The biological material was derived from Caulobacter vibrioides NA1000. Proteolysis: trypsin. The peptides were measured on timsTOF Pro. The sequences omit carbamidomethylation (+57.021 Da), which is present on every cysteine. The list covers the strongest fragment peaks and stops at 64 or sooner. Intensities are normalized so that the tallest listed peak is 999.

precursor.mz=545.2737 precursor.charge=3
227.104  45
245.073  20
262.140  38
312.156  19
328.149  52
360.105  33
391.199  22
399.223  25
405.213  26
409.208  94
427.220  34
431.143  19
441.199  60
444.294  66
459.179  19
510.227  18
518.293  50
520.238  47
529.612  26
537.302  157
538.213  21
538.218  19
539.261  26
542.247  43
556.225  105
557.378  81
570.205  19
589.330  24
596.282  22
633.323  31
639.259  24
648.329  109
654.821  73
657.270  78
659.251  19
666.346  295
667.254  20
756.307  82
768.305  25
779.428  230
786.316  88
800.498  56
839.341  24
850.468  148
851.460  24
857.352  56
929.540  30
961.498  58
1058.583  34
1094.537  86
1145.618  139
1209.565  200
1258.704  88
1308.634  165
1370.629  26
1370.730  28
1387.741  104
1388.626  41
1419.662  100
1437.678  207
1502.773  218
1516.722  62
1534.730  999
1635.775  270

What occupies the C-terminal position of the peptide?
R, arginine.

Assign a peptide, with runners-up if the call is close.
{"MDELSEEDKLVVAR": "near certain, 99%"}

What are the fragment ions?
y(4) 444.294, y(5) 557.378, y(7) 800.498, y(8) 929.540, y(9) 1058.583, y(10) 1145.618, y(11) 1258.704, y(12)-NH3 1370.730, y(12) 1387.741, y(13) 1502.773

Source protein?
ATP synthase subunit beta (atpD, Q9A2V9), residues 455 to 468.

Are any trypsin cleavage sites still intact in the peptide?
Missed sites: 1, after K9.